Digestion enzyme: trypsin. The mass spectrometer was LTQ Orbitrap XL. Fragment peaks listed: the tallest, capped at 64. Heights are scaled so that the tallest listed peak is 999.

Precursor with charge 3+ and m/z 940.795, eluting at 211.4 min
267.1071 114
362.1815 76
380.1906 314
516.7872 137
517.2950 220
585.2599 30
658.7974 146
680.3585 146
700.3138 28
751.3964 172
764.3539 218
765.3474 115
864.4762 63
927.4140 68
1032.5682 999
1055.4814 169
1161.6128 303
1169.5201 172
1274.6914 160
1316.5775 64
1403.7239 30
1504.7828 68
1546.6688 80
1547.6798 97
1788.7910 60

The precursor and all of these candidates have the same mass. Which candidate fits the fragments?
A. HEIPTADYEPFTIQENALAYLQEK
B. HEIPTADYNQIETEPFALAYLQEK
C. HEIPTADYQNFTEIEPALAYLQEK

The answer is C.

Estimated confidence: secure
Assignments:
| m/z | ion |
|---|---|
| 267.1071 | b2 |
| 362.1815 | b3-H2O |
| 380.1906 | b3 |
| 516.7872 | y9++ |
| 517.2950 | y4 |
| 585.2599 | b10++ |
| 658.7974 | b11++ |
| 680.3585 | y5 |
| 700.3138 | b12-H2O++ |
| 751.3964 | y6 |
| 764.3539 | b7 |
| 864.4762 | y7 |
| 927.4140 | b8 |
| 1032.5682 | y9 |
| 1055.4814 | b9 |
| 1161.6128 | y10 |
| 1169.5201 | b10 |
| 1274.6914 | y11 |
| 1316.5775 | b11 |
| 1403.7239 | y12 |
| 1504.7828 | y13 |
| 1546.6688 | b13 |
| 1547.6798 | b13 13C |
| 1788.7910 | b15 |